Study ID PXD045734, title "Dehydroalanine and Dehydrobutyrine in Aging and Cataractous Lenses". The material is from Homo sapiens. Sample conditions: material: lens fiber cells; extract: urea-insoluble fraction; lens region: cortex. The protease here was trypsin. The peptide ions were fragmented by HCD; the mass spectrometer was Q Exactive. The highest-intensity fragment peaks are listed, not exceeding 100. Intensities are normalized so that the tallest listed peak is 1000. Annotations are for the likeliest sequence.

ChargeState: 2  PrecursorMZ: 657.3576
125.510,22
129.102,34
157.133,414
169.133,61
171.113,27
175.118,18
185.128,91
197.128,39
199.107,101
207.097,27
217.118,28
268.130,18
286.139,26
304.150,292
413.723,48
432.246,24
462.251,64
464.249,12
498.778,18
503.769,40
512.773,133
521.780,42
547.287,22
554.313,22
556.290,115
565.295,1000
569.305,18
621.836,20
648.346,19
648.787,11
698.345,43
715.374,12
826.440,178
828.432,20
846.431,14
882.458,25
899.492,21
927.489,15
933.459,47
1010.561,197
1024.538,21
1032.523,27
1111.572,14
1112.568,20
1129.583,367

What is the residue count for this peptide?
Peptide length = 12 residues.

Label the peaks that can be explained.
565.295 -> y10++, 157.133 -> a2+, 1129.583 -> y10+, 304.150 -> y3+, 1010.561 -> b9+, 556.290 -> y10-H2O++, 199.107 -> internal PT, 185.128 -> b2+, 169.133 -> internal PV-CO, 933.459 -> y8+, 698.345 -> internal PVSREE, 197.128 -> internal PV, 1032.523 -> y9+, 207.097 -> y2+, 171.113 -> internal PT-CO, 286.139 -> y3-H2O+, 882.458 -> b8+, 432.246 -> y4+, 554.313 -> b10++, 621.836 -> y11++, 1112.568 -> y10-NH3+, 648.346 -> prec-H2O++, 569.305 -> internal PVSRE, 1111.572 -> y10-H2O+, 846.431 -> y7+

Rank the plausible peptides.
AIPVSREEKPTS [99%]

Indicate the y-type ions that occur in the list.
y2, y3, y4, y7, y8, y9, y10 and y11.